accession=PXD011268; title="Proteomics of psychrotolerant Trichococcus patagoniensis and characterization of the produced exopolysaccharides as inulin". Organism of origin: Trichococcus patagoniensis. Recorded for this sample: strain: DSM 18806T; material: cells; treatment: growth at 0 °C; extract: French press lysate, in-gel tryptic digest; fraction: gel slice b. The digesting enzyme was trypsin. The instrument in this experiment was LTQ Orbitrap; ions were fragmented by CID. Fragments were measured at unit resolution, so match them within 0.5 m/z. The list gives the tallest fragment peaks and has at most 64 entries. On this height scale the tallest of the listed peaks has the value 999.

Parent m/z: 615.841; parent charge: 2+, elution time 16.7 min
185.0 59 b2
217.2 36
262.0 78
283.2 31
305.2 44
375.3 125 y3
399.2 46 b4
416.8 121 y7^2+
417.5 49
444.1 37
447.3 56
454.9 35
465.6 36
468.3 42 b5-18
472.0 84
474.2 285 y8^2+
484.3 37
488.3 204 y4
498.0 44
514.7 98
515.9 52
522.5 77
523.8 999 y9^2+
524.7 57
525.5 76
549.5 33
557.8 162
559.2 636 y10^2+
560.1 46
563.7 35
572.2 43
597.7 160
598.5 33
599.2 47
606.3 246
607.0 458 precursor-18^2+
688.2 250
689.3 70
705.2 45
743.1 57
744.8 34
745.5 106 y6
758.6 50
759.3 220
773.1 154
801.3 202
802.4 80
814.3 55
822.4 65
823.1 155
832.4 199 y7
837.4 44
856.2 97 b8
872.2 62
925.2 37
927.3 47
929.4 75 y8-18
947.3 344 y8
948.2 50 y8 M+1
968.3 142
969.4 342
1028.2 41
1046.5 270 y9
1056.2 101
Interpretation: IAVDSEKLAER
Match probability: 99%
Modifications: none; Formula: C52H91N15O19; Calculated monoisotopic mass: 1229.6616 Da; Measured neutral mass: 1229.667 Da; Order taken from the database: E6-K7, A9-R11